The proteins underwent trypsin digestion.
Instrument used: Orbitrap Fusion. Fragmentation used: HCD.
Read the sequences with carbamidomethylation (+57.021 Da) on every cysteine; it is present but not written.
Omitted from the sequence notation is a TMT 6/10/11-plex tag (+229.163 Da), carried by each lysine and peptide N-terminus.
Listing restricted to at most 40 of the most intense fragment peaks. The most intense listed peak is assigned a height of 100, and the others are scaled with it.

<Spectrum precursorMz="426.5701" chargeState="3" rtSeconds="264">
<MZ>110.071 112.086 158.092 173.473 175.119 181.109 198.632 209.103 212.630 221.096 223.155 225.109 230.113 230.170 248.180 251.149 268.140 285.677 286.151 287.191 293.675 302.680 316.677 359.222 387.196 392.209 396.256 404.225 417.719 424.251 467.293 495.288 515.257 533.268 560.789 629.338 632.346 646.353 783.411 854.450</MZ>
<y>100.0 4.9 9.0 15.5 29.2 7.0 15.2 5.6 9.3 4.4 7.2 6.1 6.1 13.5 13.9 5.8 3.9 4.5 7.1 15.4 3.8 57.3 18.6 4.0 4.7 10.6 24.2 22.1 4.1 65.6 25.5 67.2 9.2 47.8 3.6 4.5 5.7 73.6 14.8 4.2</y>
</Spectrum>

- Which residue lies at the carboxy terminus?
  That is arginine (R).

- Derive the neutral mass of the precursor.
  1276.688 Da, which is the difference m/z − 1.00728 multiplied by 3.

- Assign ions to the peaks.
  - y1, 175.119
- y3, 404.225
- y4, 533.268
- y5, 646.353
- y6, 783.411
- y6 2+, 392.209
- y7, 854.450
- b1, 287.191
- b2, 424.251
- b2 2+, 212.630
- b3, 495.288
- b4, 632.346
- b4 2+, 316.677
- y1-NH3, 158.092
- y2-NH3, 286.151
- y3-NH3, 387.196
- y4-H2O, 515.257
- a2, 396.256
- a3, 467.293
- int HA-CO, 181.109
- int HA, 209.103
- int HL-CO, 223.155
- int TQ, 230.113
- int HL, 251.149
- immonium H, 110.071
- immonium R-NH3, 112.086
- cleaved tag, 230.170

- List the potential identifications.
  GHAHLETQR [99%]